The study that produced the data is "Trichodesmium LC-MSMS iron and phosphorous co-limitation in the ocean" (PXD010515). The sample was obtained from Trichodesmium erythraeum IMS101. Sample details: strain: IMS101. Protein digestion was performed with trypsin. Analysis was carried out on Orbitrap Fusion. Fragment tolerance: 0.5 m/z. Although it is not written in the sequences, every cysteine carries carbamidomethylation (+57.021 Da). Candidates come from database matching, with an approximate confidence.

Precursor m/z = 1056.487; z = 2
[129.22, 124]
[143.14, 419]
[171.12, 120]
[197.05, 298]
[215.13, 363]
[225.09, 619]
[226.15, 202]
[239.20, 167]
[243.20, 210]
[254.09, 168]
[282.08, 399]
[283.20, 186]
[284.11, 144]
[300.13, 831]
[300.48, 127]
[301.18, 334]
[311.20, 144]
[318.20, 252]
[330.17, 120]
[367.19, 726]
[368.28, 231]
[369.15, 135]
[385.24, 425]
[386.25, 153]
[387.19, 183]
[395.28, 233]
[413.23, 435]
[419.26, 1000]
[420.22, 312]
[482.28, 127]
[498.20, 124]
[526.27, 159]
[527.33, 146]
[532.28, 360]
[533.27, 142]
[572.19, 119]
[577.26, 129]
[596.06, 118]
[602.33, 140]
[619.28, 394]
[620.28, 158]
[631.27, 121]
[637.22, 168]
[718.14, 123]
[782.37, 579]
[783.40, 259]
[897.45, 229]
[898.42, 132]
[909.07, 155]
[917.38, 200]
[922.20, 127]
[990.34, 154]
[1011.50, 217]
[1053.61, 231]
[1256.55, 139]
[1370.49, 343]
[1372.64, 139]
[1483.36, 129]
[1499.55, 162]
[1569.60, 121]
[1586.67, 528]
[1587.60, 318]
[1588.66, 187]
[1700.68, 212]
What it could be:
- EIGIISEDEDNDYSITGNK (confidence 99%)
Molecular formula: C88H138N22O38; Backbone bonds with an ion: 13 of 18; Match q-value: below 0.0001; Protein match: Calcium-translocating P-type ATPase, PMCA-type (Tery_4809, Q10VG7); Residues: 651-669; Species: Trichodesmium erythraeum; Neutral mass: 2110.959 Da; Residues whose order the peaks leave open: E1-I2, D8-D10, G17-K19
Peak assignments: 318.20 (y3+); 419.26 (y4+); 532.28 (y5+); 619.28 (y6+); 782.37 (y7+); 897.45 (y8+); 1011.50 (y9+); 1370.49 (y12+); 1499.55 (y13+); 1586.67 (y14+); 243.20 (b2+); 300.13 (b3+); 413.23 (b4+); 526.27 (b5+); 602.33 (y6-NH3+); 1569.60 (y14-NH3+); 225.09 (b2-H2O+); 282.08 (b3-H2O+); 395.28 (b4-H2O+); 215.13 (a2+); 385.24 (a4+); 420.22 (y4+ M+1); 533.27 (y5+ M+1); 620.28 (y6+ M+1); 783.40 (y7+ M+1); 898.42 (y8+ M+1); 1587.60 (y14+ M+1)